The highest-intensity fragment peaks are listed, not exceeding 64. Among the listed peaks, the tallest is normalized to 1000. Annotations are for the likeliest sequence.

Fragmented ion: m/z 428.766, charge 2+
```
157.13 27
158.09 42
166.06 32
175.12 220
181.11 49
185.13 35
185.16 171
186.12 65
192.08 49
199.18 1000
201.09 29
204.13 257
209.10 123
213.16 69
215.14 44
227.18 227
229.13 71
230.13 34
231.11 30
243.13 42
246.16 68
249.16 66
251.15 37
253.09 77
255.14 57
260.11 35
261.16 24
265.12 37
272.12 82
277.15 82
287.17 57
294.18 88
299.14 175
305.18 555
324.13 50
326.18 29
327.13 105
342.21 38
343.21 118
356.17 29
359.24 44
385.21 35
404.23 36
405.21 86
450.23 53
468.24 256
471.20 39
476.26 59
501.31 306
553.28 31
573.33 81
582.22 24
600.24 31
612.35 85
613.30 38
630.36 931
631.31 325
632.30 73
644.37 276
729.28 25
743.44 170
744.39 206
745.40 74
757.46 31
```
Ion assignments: y1 at 175.12; y2 at 246.16; y3 at 359.24; y5 at 501.31; y6 at 630.36; y7 at 743.44; b2 at 227.18; y1-NH3 at 158.09; y2-NH3 at 229.13; y3-NH3 at 342.21; y6-H2O at 612.35; a2 at 199.18; internal AL-CO at 157.13; internal AL at 185.13; internal EA at 201.09; internal IE-CO at 215.14; internal IE at 243.13; internal EAA at 272.12; internal IEAA at 385.21
Assignment: IIEAALAR
Reliability: near certain
Modifications: none | Elemental formula: C38H69N11O11 | Bond coverage: 6 of 7 | From protein: DNA gyrase subunit B (gyrB, Q5LWU8) | Location: 383-390 | Order taken from the database: none
Looks chimeric with: FAHDEEMQFK/3 at m/z 427.86, with y2 at 294.18; b3 at 356.17; b4 at 471.20; y4 at 553.28; b5 at 600.24; b6 at 729.28

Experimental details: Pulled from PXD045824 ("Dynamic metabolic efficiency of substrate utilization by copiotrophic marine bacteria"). The study covers Alteromonas macleodii and Ruegeria pomeroyi DSS-3. Sample conditions: strain: DSS-3; material: cells; medium: acetate. Enzyme used for proteolysis: trypsin. MS/MS acquired on Orbitrap Fusion.